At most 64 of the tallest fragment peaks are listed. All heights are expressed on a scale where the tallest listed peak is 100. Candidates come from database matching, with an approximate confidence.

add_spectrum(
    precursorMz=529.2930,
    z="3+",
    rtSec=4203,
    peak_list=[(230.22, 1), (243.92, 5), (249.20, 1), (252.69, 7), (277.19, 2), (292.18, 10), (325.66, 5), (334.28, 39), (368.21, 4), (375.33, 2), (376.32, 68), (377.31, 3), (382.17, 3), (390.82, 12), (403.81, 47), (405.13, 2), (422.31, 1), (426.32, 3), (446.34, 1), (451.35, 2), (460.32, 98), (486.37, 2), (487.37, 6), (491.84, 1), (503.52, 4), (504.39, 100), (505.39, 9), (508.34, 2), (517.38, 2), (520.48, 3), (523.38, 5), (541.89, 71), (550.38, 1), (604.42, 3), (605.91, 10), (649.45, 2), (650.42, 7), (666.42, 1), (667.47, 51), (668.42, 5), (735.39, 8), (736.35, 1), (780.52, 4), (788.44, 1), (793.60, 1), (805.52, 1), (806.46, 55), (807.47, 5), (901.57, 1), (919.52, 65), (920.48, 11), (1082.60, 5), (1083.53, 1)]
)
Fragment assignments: 376.32 [y1 +K(+229.16)] | 504.39 [y2 +Q] | 252.69 [y2++] | 667.47 [y3 +Y] | 334.28 [y3++] | 780.52 [y4 +L] | 390.82 [y4++] | 426.32 [y5++ +A] | 604.42 [b4] | 735.39 [b5 +M] | 368.21 [b5++] | 806.46 [b6 +A] | 403.81 [b6++] | 919.52 [b7 +L] | 460.32 [b7++] | 1082.60 [b8 +Y] | 541.89 [b8++] | 605.91 [b9++ +Q] | 486.37 [y2-H2O] | 487.37 [y2-NH3] | 650.42 [y3-NH3] | 451.35 [b7-H2O++] | 523.38 [precursor-H2O+++] | 377.31 [y1 isotope] | 505.39 [y2 isotope] | 668.42 [y3 isotope] | 736.35 [b5 isotope] | 807.47 [b6 isotope] | 920.48 [b7 isotope] | 1083.53 [b8 isotope]
Candidate: (+229.16)-ASSEMALYQK(+229.16)
P(correct): 99%
PTMs: a TMT 6/10/11-plex tag on the N-terminus and a TMT 6/10/11-plex tag on K10; Error: -1.0 ppm; Explained intensity: 93%; Backbone bonds with an ion: 6 of 9; Protein match: Mitochondrial inner membrane protein OXA1L (OXA1L, Q15070); Protein positions: 198-207; Protein's organism: Homo sapiens; Observed mass: 1584.857 Da; Order not fixed by the main ion series: A1-E4

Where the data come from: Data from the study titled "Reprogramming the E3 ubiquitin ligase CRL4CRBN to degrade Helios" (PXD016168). Sample origin: Homo sapiens. The study develops small-molecule molecular glues that reprogram the CRL4-CRBN E3 ligase to degrade the Treg transcription factor Helios. Global proteomics in Jurkat cells treated with DMSO (triplicate) or 1 µM of compound ALV1 or ALV2 for 4 hours assesses degradation selectivity, with all conditions multiplexed in one TMT 11-plex pool analysed as 24 fractions. The sample: run type: fraction series; strain: Jurkat; material: cells; health: T-cell acute lymphoblastic leukemia cell line; time: 4 hours; tmt channels: vehicle (DMSO) x3, ALV1 1 µM, ALV2 1 µM; fraction: 24. Proteins were subjected to digestion with trypsin. Which instrument and fragmentation? Orbitrap Fusion Lumos and CID. Fragments were measured at unit resolution, so match them within 0.5 m/z.